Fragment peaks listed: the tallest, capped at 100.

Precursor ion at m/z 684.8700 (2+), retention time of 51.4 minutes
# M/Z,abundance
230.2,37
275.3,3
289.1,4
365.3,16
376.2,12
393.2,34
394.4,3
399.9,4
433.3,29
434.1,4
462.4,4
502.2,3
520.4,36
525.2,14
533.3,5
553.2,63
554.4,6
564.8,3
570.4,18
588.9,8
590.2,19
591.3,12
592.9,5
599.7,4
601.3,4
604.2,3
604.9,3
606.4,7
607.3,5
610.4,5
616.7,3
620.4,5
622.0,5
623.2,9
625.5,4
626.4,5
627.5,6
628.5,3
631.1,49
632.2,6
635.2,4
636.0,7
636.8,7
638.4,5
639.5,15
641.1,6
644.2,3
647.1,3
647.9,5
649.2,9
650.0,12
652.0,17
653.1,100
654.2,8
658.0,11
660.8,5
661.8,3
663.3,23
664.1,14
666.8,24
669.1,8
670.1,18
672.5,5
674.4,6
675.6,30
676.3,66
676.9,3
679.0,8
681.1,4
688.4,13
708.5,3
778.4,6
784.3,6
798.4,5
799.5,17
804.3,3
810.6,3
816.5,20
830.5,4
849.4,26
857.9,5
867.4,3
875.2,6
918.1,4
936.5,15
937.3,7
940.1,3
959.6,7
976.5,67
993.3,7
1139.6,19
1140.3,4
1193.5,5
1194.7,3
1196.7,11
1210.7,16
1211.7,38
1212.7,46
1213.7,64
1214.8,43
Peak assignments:
- 365.3: a1
- 376.2: y1
- 393.2: b1
- 394.4: b1 13C
- 433.3: y2
- 434.1: y2 13C
- 520.4: y3
- 525.2: a2
- 553.2: b2
- 554.4: b2 13C
- 663.3: b3-H2O
- 688.4: y5
- 778.4: b4
- 798.4: y6-H2O
- 799.5: y6-NH3
- 816.5: y6
- 849.4: b5
- 936.5: b6
- 976.5: y7
Peptide: [TMT6plex]-YC[Carbamidomethyl]QPASGK[TMT6plex] (0.99)
PTMs: a TMT 6/10/11-plex tag on the N-terminus, carbamidomethylation on C2 and a TMT 6/10/11-plex tag on K8 | Chemical formula: C54[13C]8H99N13[15N]2O17S | Error: -1.4 ppm | Backbone bonds with an ion: 7 of 7 | Protein: Twinfilin (PAPYR_4858, A0ABQ8UPP7) | Position in protein: 221-228 | Neutral mass: 1367.725 Da

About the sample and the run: This one is from Paratrimastix pyriformis. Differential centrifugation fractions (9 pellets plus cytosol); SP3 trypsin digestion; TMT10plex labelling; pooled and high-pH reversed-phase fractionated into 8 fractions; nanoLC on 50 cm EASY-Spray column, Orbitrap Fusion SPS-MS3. Recorded for this sample: material: cells; tmt channels: differential centrifugation subcellular fractions (LOPIT). The peptides result from digestion with trypsin. Fragmentation by CID; spectra measured on Orbitrap Fusion. The fragment scans are low resolution (about ±0.5 m/z).